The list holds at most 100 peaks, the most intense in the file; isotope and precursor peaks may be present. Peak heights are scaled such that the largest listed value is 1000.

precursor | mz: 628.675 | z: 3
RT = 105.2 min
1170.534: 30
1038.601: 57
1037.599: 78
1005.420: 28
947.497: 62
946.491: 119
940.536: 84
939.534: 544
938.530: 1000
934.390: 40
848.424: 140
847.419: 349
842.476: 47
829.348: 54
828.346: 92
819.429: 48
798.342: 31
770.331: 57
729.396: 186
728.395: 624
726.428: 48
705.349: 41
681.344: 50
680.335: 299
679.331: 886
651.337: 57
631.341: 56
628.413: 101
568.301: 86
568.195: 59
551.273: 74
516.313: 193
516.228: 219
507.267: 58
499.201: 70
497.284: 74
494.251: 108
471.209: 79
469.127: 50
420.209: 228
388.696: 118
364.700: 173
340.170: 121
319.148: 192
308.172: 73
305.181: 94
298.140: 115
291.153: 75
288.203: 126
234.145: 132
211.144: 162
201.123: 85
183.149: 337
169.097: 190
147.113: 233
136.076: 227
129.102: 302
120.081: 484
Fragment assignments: 288.203 = y2+ +LR | 516.313 = y4+ +VE | 631.341 = y5+ +D | 728.395 = y6+ +P | 364.700 = y6++ | 938.530 = y8+ +PL | 1037.599 = y9+ +V | 308.172 = b3+ +HGL | 494.251 = b4+ +W | 551.273 = b5+ +G | 679.331 = b6+ +Q | 340.170 = b6++ | 388.696 = b7++ +P | 847.419 = b8+ +A | 946.491 = b9+ +V | 651.337 = a6+ | 819.429 = a8+ | 169.097 = internal-PA | 183.149 = internal-PL-CO | 211.144 = internal-PL | 680.335 = b6+ isotope | 681.344 = b6+ 2nd isotope | 729.396 = y6+ isotope | 848.424 = b8+ isotope | 939.534 = y8+ isotope | 940.536 = y8+ 2nd isotope | 947.497 = b9+ isotope | 1038.601 = y9+ isotope
Match: HGLWGQPAVPLPDVELR 0.99
Formula: C87H134N24O23
Calculated monoisotopic mass: 1883.0054 Da
Explained intensity: 65%
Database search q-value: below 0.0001
Organism: Homo sapiens
Neutral mass: 1883.003 Da
Order not fixed by the main ion series: H1-L3, P10-L11, V14-E15, L16-R17

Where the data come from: Sampled organism(s): Homo sapiens. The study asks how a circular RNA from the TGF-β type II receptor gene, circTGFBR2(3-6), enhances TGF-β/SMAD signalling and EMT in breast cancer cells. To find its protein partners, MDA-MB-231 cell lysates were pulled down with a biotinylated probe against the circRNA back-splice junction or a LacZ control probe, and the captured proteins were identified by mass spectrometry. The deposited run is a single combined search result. Conditions of this sample: strain: MDA-MB-231; material: cell lysate; extract: RNA pull-down with biotinylated antisense probe, on-bead tryptic digest. Digestion enzyme: trypsin. Setup: Orbitrap Exploris 480, HCD.